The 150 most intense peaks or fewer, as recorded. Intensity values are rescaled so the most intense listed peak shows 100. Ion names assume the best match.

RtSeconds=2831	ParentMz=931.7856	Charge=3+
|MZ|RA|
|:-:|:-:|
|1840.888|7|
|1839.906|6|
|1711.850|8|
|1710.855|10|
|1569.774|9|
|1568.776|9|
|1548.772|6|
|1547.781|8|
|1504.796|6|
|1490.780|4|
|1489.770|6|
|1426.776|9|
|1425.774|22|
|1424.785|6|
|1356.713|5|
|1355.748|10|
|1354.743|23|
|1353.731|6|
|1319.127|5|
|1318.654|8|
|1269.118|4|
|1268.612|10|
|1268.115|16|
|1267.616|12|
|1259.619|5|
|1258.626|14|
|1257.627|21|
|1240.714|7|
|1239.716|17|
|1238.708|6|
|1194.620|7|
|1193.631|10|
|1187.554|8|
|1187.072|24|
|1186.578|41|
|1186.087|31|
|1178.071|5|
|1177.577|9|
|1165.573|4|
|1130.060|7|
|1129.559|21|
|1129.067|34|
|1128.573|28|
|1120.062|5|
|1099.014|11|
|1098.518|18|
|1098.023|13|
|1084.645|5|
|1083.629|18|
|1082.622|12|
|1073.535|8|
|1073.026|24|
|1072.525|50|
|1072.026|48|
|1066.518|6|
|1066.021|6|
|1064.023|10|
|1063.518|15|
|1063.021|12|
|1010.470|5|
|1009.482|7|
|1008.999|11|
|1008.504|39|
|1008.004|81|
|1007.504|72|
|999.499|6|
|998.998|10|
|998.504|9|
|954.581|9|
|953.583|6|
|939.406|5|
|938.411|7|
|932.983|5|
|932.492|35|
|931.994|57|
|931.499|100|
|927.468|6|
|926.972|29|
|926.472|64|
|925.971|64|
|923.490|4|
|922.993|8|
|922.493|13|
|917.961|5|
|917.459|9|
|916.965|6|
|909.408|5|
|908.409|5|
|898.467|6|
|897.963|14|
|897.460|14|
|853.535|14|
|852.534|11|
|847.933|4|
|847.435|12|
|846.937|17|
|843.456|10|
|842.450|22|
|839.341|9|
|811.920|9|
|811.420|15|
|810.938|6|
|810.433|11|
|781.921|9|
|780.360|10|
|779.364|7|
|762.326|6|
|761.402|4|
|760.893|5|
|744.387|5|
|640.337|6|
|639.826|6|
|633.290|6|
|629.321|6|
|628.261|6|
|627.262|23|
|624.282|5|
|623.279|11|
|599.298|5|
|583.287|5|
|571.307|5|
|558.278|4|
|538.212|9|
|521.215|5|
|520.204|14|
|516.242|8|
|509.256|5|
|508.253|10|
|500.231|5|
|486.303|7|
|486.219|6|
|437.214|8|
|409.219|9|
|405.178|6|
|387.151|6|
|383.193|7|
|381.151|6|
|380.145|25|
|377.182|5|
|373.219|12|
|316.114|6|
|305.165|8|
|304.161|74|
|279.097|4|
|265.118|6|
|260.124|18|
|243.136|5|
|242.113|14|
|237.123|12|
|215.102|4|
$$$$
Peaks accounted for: 304.161 [y2], 516.242 [y4], 842.450 [y7], 1165.573 [y10], 583.287 [y10++], 639.826 [y11++], 760.893 [y13++], 811.420 [y14++], 846.937 [y15++], 897.460 [y16++], 925.971 [y17++], 1007.504 [y18++], 1072.026 [y19++], 1128.573 [y20++], 1186.087 [y21++], 1267.616 [y22++], 260.124 [b3], 538.212 [b5], 916.965 [y17-H2O++], 917.459 [y17-NH3++], 998.504 [y18-H2O++], 1063.021 [y19-H2O++], 1120.062 [y20-NH3++], 1177.577 [y21-NH3++], 242.113 [b3-H2O], 405.178 [b4-H2O], 520.204 [b5-H2O], 633.290 [b6-H2O], 762.326 [b7-H2O], 237.123 [internal TY-CO], 265.118 [internal TY], 279.097 [internal YD], 380.145 [internal TYD], 305.165 [y2 M+1], 381.151 [internal TYD M+1], 811.920 [y14++ M+1], 843.456 [y7 M+1], 847.435 [y15++ M+1], 847.933 [y15++ M+2], 897.963 [y16++ M+1], 898.467 [y16++ M+2], 917.961 [y17-NH3++ M+1], 926.472 [y17++ M+1], 926.972 [y17++ M+2], 927.468 [y17++ M+3], 998.998 [y18-H2O++ M+1], 999.499 [y18-H2O++ M+2], 1008.004 [y18++ M+1], 1008.504 [y18++ M+2], 1008.999 [y18++ M+3], 1063.518 [y19-H2O++ M+1], 1064.023 [y19-H2O++ M+2], 1072.525 [y19++ M+1], 1073.026 [y19++ M+2], 1073.535 [y19++ M+3], 1129.067 [y20++ M+1], 1129.559 [y20++ M+2], 1130.060 [y20++ M+3], 1178.071 [y21-NH3++ M+1], 1268.115 [y22++ M+1], 1268.612 [y22++ M+2], 1269.118 [y22++ M+3]
Matches:
  SATYDLEYGTATIEIHADAVRPDER | 99%
PTMs: none; Error: +3.5 ppm; Cleavages seen: 15 of 24; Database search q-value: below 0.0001; Protein: Adenine phosphoribosyltransferase (apt, Q0RNU1); Protein positions: 108-132; Measured neutral mass: 2792.335 Da
Probable second peptide in the scan: LEGHADGVETPLGVLPTR [z=2] - 243.136 [b2], 373.219 [y3], 437.214 [b4], 486.303 [y4], 508.253 [b5], 623.279 [b6], 779.364 [b8], 852.534 [y8], 908.409 [b9], 953.583 [y9], 1082.622 [y10], 1238.708 [y12], 1353.731 [y13]

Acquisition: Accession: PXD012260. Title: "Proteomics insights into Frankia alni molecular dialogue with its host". The sample originates from Frankia alni ACN14a. The sample: strain: ACN14a. The digesting enzyme was trypsin. Data were collected on Q Exactive.